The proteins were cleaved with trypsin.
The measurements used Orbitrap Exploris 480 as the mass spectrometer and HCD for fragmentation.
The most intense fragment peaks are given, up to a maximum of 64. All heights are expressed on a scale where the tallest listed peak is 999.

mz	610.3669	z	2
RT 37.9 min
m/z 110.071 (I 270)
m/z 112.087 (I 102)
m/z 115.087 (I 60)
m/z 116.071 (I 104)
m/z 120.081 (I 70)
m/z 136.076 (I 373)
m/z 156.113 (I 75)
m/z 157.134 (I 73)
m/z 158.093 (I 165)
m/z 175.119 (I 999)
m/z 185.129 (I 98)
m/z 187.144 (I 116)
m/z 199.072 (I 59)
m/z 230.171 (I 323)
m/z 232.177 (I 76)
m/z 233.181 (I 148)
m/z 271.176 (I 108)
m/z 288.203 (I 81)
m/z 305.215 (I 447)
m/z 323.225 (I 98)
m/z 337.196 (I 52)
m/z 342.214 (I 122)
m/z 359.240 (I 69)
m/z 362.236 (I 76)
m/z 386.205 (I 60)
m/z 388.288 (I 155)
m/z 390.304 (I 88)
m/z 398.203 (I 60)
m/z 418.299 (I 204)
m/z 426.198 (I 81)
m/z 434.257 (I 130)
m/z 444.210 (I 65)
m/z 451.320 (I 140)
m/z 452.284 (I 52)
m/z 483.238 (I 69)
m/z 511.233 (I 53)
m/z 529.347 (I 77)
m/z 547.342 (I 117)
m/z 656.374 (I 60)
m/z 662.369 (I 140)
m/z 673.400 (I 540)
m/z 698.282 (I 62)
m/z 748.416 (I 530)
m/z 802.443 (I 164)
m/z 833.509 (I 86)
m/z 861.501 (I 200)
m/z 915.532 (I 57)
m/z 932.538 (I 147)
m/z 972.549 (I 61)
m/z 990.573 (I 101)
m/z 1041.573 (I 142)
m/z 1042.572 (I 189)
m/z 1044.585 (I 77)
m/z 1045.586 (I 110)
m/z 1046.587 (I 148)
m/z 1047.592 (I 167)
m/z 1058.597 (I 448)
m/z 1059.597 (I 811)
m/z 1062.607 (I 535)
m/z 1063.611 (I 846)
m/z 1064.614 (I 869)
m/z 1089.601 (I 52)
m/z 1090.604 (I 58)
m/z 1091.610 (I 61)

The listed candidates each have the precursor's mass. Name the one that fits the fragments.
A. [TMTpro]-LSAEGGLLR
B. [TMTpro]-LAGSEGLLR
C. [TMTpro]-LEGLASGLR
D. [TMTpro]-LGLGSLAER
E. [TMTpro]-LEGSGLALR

Option: E; peptide: [TMTpro]-LEGSGLALR. b and y ion matches: 5 for A, 5 for B, 7 for C, 3 for D and 11 for E.

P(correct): 0.99
Fragment ions:
112.09  Imm-R-NH3
158.09  y1-NH3
175.12  y1
271.18  y2-NH3
288.20  y2
305.22  intact tag
342.21  y3-NH3
359.24  y3
390.30  a1
418.30  b1
529.35  y5
547.34  b2
656.37  y7-NH3
673.40  y7
748.42  b5
802.44  y8
833.51  a6
861.50  b6
932.54  b7